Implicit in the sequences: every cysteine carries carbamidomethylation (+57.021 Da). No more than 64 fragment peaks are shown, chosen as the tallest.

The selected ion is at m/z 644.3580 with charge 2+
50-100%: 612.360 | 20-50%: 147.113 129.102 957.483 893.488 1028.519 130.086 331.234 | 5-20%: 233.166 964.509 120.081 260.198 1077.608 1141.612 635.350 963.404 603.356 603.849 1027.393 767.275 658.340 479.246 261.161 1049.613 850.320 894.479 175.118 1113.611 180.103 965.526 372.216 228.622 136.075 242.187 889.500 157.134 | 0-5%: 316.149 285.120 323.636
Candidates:
#1 [+42.0106]-VRM[+15.9949]NVLADALK [30%]
Fragment matches:
147.11: y1
260.20: y2
331.23: y3
658.34: b5
957.48: b8
479.25: b8^2
1028.52: b9
1141.61: b10
129.10: y1-18
130.09: y1-17
242.19: y2-18
893.49: b8-64
1077.61: b10-64
1113.61: a10
612.36: precursor-64^2
635.35: precursor-18^2

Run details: The origin of the sample is Homo sapiens. Sample conditions: strain: A431; treatment: BH3-mimetic cocktail (ABT-737 plus S63845); dose: 2.5 µM ABT-737, 0.5 µM S63845. Proteins were proteolysed with trypsin. MS instrument: Orbitrap Eclipse | fragmentation: HCD.